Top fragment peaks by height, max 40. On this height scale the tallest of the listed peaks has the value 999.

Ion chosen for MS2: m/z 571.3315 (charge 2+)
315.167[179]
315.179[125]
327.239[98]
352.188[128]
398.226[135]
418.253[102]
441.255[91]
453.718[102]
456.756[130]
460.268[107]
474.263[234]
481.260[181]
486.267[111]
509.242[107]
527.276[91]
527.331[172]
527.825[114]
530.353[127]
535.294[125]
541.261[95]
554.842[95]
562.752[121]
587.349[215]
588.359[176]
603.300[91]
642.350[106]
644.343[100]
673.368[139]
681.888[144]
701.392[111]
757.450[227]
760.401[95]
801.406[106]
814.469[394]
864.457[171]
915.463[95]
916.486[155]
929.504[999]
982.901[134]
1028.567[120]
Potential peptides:
1. LVDGGLLAVER (99%)
Mods: none
Error: -1.6 ppm
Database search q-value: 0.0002
Protein match: ArsR-family transcriptional regulator (CCNA_03166, A0A0H3CCF6)
Position in protein: 53-63
Measured neutral mass: 1140.648 Da
Order taken from the database: G5-L6, A8-R11
Fragment ions:
m/z 474.263: y4
m/z 587.349: y5
m/z 757.450: y7
m/z 814.469: y8
m/z 929.504: y9
m/z 1028.567: y10

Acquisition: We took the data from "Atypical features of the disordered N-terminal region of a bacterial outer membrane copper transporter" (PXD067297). The sample was sourced from Caulobacter vibrioides NA1000. Sample details: strain: NA1000; medium: PYE. enzyme=trypsin. Measurements were performed with timsTOF Pro as the instrument.